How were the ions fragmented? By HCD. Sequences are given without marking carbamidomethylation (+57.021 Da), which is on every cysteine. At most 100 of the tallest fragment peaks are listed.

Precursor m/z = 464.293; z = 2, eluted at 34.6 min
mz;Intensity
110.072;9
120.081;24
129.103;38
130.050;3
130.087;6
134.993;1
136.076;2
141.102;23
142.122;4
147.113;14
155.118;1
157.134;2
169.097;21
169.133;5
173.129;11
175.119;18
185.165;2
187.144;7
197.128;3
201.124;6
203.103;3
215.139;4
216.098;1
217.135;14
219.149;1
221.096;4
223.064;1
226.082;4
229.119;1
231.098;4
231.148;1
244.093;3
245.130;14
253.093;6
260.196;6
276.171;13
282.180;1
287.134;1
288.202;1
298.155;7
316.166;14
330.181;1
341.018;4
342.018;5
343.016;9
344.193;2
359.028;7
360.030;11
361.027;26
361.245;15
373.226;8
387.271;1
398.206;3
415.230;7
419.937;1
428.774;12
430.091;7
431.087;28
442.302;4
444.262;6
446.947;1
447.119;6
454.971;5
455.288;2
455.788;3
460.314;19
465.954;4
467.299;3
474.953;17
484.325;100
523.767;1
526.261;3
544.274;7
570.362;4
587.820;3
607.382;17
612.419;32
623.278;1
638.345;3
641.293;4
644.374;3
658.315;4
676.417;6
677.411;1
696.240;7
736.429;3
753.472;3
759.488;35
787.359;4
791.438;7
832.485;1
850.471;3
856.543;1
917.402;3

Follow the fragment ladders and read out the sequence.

The neutral mass is 926.571 Da for the 2+ precursor at m/z 464.293.

For the y series, read from the C-terminus and start from water plus a proton (19.018):
y1 175.119: +156.101 = R
y2 288.202: +113.083 = L/I
y3 387.271: +99.069 = V
y4 484.325: +97.054 = P
y5 612.419: +128.094 = K
y6 759.488: +147.069 = F
y7 856.543: +97.055 = P
Delta mass, final y ion to intact peptide (MH+): 71.04 = A

We read the b series from the N-terminus, starting from a proton (1.007):
b2 169.097: +168.090 = a gap (could be A + P, in either order)
b3 316.166: +147.069 = F
b4 444.262: +128.096 = K
b(n) 753.472: +309.210 = unidentified residues
From the end of the b ladder to the whole peptide (MH+, less water): 156.10 = R

So the match is APFKPVIR, and its mass works out to 926.570 Da. Caveat: nothing in these steps tells L from I.

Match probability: 99%
Interpreted peaks: {"y1 +R": 175.119, "y2 +I": 288.202, "y3 +V": 387.271, "y4 +P": 484.325, "y5 +K": 612.419, "y6 +F": 759.488, "y7 +P": 856.543, "y7 2+": 428.774, "b2 +AP": 169.097, "b3 +F": 316.166, "b4 +K": 444.262, "b7 +PVI": 753.472, "y4-NH3": 467.299, "b3-H2O": 298.155, "a2": 141.102, "prec-H2O 2+": 455.288, "internal PFK": 373.226, "imm F": 120.081}